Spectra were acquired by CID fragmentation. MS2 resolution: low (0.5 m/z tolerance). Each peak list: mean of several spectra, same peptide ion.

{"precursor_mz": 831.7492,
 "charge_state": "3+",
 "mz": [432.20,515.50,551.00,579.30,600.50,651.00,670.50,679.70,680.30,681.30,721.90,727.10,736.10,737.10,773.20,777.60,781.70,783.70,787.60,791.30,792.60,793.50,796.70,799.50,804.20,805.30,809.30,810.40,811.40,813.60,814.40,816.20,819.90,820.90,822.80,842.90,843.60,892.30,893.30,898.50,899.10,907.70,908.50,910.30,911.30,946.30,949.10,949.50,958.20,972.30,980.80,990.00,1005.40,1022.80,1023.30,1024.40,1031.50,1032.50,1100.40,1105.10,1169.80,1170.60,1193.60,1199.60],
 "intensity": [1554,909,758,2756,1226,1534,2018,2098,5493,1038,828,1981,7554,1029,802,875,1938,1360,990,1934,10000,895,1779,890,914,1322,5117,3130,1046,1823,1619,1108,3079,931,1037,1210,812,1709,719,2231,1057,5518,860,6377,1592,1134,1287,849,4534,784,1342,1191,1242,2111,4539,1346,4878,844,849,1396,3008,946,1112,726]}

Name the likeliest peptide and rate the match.
RPASSIDPYLVTGIITETM[Oxidation]FEH
Chance of being right: 99%

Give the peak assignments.
y3 432.20
b10^2 551.00
y4 579.30
b11^2 600.50
b12^2 651.00
b13-18^2 670.50
b13^2 679.70
y5 680.30
y5 iso1 681.30
b14^2 736.10
y6-18 791.30
b15^2 792.60
y6 809.30
y6 iso1 810.40
b16^2 842.90
y7-18 892.30
y7-18 iso1 893.30
b17^2 907.70
y7 910.30
y7 iso1 911.30
b18^2 958.20
y8-18 1005.40
y8 1023.30
y8 iso1 1024.40
b19^2 1031.50
b10 1100.40
b20^2 1105.10
b21^2 1169.80
y10 1193.60
b11 1199.60